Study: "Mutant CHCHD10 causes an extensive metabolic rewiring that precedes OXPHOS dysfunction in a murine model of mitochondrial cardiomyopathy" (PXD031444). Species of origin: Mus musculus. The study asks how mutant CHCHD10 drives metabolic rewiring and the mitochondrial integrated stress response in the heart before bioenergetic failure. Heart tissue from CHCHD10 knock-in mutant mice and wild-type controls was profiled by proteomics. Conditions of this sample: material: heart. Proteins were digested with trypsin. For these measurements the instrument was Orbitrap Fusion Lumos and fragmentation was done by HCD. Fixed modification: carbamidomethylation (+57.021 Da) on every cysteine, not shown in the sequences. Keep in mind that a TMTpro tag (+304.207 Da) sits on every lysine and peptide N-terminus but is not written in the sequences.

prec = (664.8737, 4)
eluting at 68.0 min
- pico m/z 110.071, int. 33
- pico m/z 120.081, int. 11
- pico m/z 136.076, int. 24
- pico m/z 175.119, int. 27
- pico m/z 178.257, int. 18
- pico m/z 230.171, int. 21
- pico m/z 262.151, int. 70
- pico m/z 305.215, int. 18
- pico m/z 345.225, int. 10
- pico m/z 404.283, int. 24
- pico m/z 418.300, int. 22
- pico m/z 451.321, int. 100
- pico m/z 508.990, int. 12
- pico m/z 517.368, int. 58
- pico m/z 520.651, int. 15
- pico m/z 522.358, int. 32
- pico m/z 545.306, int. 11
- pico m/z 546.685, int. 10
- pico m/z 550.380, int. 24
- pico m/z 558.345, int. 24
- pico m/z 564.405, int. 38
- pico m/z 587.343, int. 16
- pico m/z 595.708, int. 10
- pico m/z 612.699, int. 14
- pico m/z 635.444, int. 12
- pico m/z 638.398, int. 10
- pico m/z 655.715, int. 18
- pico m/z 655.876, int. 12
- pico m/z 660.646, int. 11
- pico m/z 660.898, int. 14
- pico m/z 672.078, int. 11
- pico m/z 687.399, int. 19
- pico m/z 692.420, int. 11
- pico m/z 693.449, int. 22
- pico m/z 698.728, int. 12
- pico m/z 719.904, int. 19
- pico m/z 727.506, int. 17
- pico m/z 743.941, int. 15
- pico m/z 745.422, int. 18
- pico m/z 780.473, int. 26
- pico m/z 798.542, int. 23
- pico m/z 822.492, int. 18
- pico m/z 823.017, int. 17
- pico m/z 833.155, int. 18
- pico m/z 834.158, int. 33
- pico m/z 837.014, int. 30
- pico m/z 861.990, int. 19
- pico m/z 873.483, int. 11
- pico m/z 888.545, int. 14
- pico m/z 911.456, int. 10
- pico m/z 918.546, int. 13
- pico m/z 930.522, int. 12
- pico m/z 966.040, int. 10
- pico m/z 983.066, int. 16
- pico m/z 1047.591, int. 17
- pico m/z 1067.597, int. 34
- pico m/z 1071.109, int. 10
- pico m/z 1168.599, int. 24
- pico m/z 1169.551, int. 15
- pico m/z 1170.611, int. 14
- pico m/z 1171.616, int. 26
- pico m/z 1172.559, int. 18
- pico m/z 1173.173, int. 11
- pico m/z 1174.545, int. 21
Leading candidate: ILEATAHAQAQLGCPVIIHPGR
ID confidence: 90%
Modifications: only the fixed ones
Calculated mass: 2655.4604 Da
Intensity explained: 12%
Bonds covered: 6 of 21
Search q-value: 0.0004
Source protein: N-acetyltaurine hydrolase (Pter, Q60866)
Position in protein: 183-204
Precursor neutral mass: 2655.466 Da
Fragment annotation:
110.071 imm. H
175.119 y1
418.300 b1
719.904 b11++
305.215 intact tag
888.545 y8
655.876 b10++
692.420 y6
Another precursor seems to contribute: VLPLAHSQRPVGLYEELK/4 at m/z 665.15, with y1 451.321, b2 517.368, y2 564.405, y3 693.449, b4 727.506, b5 798.542, y4 822.492